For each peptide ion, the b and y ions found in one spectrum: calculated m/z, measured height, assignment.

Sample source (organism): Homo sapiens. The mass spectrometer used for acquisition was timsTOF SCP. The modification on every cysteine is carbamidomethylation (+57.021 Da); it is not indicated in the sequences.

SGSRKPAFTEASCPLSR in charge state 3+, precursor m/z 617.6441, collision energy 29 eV
375.235 55 y3
395.697 71 y7++
466.751 42 b9++
472.288 51 y4
531.272 45 b10++
566.791 23 b11++
610.307 65 b12++
613.342 100 b6
632.318 27 y5
690.322 70 b13++
719.350 55 y6
790.388 48 y7
831.447 17 b8
919.430 12 y8
932.495 25 b9
1020.478 22 y9

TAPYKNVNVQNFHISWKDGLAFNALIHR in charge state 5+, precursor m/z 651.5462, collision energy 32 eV
270.145 48 b3
305.195 46 y5++
312.178 13 y2
362.217 59 y6++
425.262 74 y3
538.346 100 y4
556.322 14 y10++
609.383 49 y5
677.883 41 y12++
723.426 56 y6
770.923 46 y13++
870.494 43 y7
870.981 49 y15++
941.532 34 y8

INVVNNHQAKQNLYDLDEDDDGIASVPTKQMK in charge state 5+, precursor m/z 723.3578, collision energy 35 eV
228.134 11 b2
278.153 19 y2
327.203 26 b3
366.707 44 y6++
396.212 18 b7++
406.212 32 y3
426.271 12 b4
459.758 17 y8++
495.276 22 y9++
534.307 26 y4
540.314 14 b5
551.818 23 y10++
580.329 29 y11++
623.836 16 b11++
635.354 18 y5
637.842 15 y12++
654.357 5 b6
680.858 15 b12++
695.356 5 y13++
732.407 100 y6
737.400 29 b13++
752.869 12 y14++
817.391 19 y15++
831.476 21 y7
874.904 21 y16++
876.445 38 b15++
918.508 17 y8
919.474 10 b8
931.446 5 y17++
988.959 16 y18++
989.545 22 y9
990.500 5 b17++
990.512 11 b9
1070.491 2 y19++
1127.033 14 y20++
1159.650 2 y11

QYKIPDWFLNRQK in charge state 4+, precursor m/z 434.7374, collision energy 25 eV
329.703 64 y5++
403.238 40 y6++
431.272 72 y3
496.277 57 y7++
533.308 49 b4
545.315 79 y4
553.791 100 y8++
602.317 47 y9++
630.361 15 b5
658.399 59 y5
804.438 18 y12++
805.468 63 y6
1106.574 9 y8

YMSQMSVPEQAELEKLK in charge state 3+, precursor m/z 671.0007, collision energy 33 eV
295.111 23 b2
388.292 91 y3
517.334 45 y4
592.830 100 y10++
685.880 80 y12++
728.274 71 b6
751.400 70 y13++
759.461 67 y6
830.498 25 y7
858.945 57 y15++
958.557 30 y8
1087.599 44 y9
1184.652 41 y10

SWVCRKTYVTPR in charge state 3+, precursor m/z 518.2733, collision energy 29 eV
272.172 20 y2
274.119 48 b2
318.179 29 y5++
373.187 15 b3
373.219 20 y3
459.734 31 b7++
472.288 45 y4
510.801 21 y8++
541.266 22 b8++
590.800 41 b9++
590.816 42 y9++
635.351 42 y5
640.351 100 y10++
641.324 20 b10++
689.319 16 b5
733.390 22 y11++
736.399 38 y6
817.414 11 b6
864.494 13 y7
918.461 12 b7

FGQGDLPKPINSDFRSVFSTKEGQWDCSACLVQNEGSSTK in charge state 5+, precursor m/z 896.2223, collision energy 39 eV
333.156 41 b3
335.193 84 y3
390.177 64 b4
422.225 57 y4
425.699 100 y8++
475.233 19 y9++
479.246 85 y5
505.204 36 b5
608.289 56 y6
611.790 44 y11++
618.288 20 b6
627.828 62 b12++
722.332 58 y7
850.390 84 y8
929.976 28 b17++
949.458 33 y9
1062.543 25 y10
1097.550 44 b20++
1369.675 8 b13

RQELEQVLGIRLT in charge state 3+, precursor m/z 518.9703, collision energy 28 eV
285.167 16 b2
336.724 46 y6++
389.251 22 y3
414.210 33 b3
502.335 12 y4
527.288 92 b9++
527.294 36 b4
559.356 100 y5
656.336 91 b5
672.440 48 y6
771.509 27 y7
784.395 16 b6
883.463 35 b7
899.567 25 y8
996.547 6 b8

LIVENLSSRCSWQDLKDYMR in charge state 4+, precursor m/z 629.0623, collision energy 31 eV
227.175 39 b2
326.244 37 b3
356.676 39 y5++
413.218 75 y6++
469.223 100 y3
470.731 7 y7++
534.761 46 y8++
584.250 59 y4
630.324 79 b11++
712.345 56 y5
787.393 43 b13++
825.429 61 y6
856.477 20 b8
872.898 33 y13++
916.414 69 y14++
940.456 34 y7
972.956 43 y15++
1029.978 33 y16++
1068.514 43 y8
1094.499 23 y17++

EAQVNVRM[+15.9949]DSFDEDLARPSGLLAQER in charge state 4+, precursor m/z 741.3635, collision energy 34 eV
201.087 25 b2
329.146 44 b3
428.214 76 b4
432.220 12 y3
485.769 56 y9++
503.257 32 y4
542.257 19 b5
563.820 23 y10++
573.764 25 b10++
599.339 50 y11++
616.341 40 y5
641.325 28 b6
655.881 77 y12++
704.812 55 b12++
713.394 100 y13++
729.425 17 y6
777.915 91 y14++
786.447 4 y7
797.426 27 b7
835.429 23 y15++
873.479 28 y8
908.963 42 y16++
944.462 10 b8
952.479 11 y17++
970.532 24 y9
996.958 35 b17++
1009.993 29 y18++
1146.521 5 b10

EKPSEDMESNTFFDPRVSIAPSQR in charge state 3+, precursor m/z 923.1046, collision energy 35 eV
336.195 10 y6++
355.198 31 b3
555.823 100 y10++
558.299 10 y5
571.272 5 b5
686.299 27 b6
698.290 5 b12++
810.928 26 y14++
911.466 26 y16++
946.382 18 b8
975.987 37 y17++
1110.638 19 y10
1147.457 5 b10

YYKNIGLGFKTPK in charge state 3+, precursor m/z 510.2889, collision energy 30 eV
244.166 50 y2
339.203 100 y6++
345.213 82 y3
370.192 58 b6++
424.255 76 y8++
455.229 8 b3
455.245 32 b8++
473.308 38 y4
480.797 54 y9++
569.272 71 b4
601.866 72 y11++
620.377 86 y5
643.351 78 b11++
677.398 36 y6
682.356 8 b5
683.398 42 y12++
739.377 34 b6
790.482 30 y7
847.504 15 y8
909.483 34 b8
960.588 28 y9
1074.631 47 y10

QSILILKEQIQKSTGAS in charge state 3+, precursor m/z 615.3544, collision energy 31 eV
422.188 44 y5
442.266 63 b4
550.283 84 y6
588.815 66 y11++
645.357 82 y12++
678.342 100 y7
758.441 64 y14++
791.426 29 y8
814.983 36 y15++
858.499 23 y16++